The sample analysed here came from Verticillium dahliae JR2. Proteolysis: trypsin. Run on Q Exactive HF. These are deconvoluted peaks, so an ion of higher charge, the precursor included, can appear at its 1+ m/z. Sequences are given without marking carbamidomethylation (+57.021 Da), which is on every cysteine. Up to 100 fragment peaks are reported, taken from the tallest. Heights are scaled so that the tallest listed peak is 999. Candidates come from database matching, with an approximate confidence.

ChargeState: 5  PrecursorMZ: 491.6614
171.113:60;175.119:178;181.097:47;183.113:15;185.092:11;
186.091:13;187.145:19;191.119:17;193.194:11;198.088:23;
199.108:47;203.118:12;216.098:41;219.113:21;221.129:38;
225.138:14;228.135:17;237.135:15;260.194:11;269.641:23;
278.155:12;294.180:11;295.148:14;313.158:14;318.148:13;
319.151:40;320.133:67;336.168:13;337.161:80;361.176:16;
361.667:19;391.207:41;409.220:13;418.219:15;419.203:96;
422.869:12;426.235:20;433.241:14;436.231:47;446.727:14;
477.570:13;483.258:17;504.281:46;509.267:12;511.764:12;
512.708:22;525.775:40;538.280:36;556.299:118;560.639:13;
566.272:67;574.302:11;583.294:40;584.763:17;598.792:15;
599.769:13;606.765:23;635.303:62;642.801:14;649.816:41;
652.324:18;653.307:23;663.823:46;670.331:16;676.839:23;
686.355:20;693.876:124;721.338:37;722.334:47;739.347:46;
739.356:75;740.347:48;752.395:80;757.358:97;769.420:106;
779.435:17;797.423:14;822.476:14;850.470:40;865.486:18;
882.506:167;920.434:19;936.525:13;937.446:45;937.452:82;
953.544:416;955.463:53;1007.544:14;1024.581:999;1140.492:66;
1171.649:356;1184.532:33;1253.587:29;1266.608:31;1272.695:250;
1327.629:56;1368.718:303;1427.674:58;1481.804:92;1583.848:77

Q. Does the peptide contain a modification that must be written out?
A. No modification to report.

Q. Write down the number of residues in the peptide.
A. The peptide has 22 residues.

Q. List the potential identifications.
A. QAHVFSSPTLNTFAALGRPFHR
Estimated confidence: 0.99

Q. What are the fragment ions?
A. 171.11: internal-LG; 175.12: y1; 181.10: internal-PT-H2O; 185.09: internal-SP; 191.12: internal-FA-CO; 198.09: internal-NT-H2O; 199.11: internal-PT; 216.10: internal-NT; 219.11: internal-FA; 228.14: internal-LN; 237.14: internal-HV; 295.15: y2-NH3; 319.15: b3-H2O; 320.13: b3-NH3; 337.16: b3; 418.22: b4-H2O; 419.20: b4-NH3; 426.24: internal-PTLN; 433.24: y7-NH3 2+; 436.23: b4; 504.28: y9-NH3 2+; 525.78: b10-H2O 2+; 556.30: y4; 566.27: b5-NH3; 583.29: b5; 652.32: b6-H2O; 653.31: b6-NH3; 670.33: b6; 693.88: y12 2+; 739.36: b7-H2O; 752.40: y20 3+; 757.36: b7; 769.42: y6; 865.49: y7-NH3; 882.51: y7; 936.53: y8-NH3; 937.45: b9-H2O; 953.54: y8; 955.46: b9; 1007.54: y9-NH3; 1024.58: y9; 1171.65: y10; 1266.61: b12-NH3; 1272.70: y11; 1368.72: y12-H2O; 1481.80: y13-H2O; 1583.85: y14-NH3

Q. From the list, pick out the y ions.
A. y1, y4, y6, y7, y8, y9, y10, y11, y12 and y20.

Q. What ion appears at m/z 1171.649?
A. m/z 1171.649 is assigned as y10, that is, the last 10 residues (FAALGRPFHR), charge 1+.

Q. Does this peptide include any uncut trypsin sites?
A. None present.

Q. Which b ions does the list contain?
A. b3, b4, b5, b6, b7 and b9.